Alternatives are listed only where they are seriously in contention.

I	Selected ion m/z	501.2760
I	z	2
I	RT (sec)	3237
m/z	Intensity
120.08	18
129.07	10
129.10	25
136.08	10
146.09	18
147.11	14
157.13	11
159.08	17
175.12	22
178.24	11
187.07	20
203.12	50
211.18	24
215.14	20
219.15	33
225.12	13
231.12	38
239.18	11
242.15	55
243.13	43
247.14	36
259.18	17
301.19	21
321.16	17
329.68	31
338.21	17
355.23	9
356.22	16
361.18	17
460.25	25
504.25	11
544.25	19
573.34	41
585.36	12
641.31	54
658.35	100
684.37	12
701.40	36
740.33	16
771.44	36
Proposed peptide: MVLPESLGR - favoured; or DALQLVGER isolated at M+1 - outside chance
More than one peptide fits the precursor and some of the fragments.
Precursor neutral mass: 1000.537 Da
What each peak is (best match):
ion	m/z
y6+	658.35
a2+	203.12
b2+	231.12
y7+	771.44
y6++	329.68
y1+	175.12

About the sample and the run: Sample origin: Moorella thermoacetica ATCC 39073. Protease for the digest: trypsin. Fragmentation: HCD; instrument: Orbitrap Fusion Lumos.